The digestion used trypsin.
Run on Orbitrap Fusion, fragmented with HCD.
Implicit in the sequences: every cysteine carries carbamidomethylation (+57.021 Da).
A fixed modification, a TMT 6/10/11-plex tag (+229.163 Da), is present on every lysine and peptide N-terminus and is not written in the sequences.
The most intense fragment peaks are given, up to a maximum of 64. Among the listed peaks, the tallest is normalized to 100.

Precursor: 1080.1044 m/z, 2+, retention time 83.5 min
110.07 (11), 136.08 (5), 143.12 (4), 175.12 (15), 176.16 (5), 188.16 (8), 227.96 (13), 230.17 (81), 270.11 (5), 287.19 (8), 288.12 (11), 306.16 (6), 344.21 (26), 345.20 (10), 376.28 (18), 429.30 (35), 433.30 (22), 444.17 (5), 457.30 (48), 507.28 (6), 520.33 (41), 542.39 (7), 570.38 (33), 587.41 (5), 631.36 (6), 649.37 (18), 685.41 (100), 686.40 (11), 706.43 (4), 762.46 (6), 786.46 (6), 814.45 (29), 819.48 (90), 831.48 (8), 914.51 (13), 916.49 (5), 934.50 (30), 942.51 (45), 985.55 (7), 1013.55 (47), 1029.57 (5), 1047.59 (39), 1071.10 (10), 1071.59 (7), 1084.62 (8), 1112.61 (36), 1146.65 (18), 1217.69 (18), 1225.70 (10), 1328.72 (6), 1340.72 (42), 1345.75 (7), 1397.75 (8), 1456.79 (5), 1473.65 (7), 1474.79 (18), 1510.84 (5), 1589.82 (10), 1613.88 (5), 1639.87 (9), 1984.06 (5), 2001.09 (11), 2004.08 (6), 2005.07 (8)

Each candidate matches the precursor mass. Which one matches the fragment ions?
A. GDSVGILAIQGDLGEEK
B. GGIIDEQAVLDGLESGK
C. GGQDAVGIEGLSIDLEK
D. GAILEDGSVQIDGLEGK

GGIIDEQAVLDGLESGK, option B. Matching b and y ions: 3 for A, 27 for B, 4 for C and 4 for D.

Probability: 0.99
Interpreted peaks: 230.17 -> whole tag; 287.19 -> b1; 344.21 -> b2; 376.28 -> y1; 429.30 -> a3; 433.30 -> y2; 444.17 -> internal DEQA; 457.30 -> b3; 520.33 -> y3; 542.39 -> a4; 570.38 -> b4; 631.36 -> y4-18; 649.37 -> y4; 685.41 -> b5; 762.46 -> y5; 786.46 -> a6; 814.45 -> b6; 819.48 -> y6; 914.51 -> a7; 916.49 -> y7-18; 934.50 -> y7; 942.51 -> b7; 985.55 -> a8; 1013.55 -> b8; 1029.57 -> y8-18; 1047.59 -> y8; 1071.10 -> precursor-18(2+); 1071.59 -> precursor-17(2+); 1084.62 -> a9; 1112.61 -> b9; 1146.65 -> y9; 1217.69 -> y10; 1225.70 -> b10; 1328.72 -> y11-17; 1340.72 -> b11; 1345.75 -> y11; 1397.75 -> b12; 1456.79 -> y12-18; 1474.79 -> y12; 1510.84 -> b13; 1589.82 -> y13; 1639.87 -> b14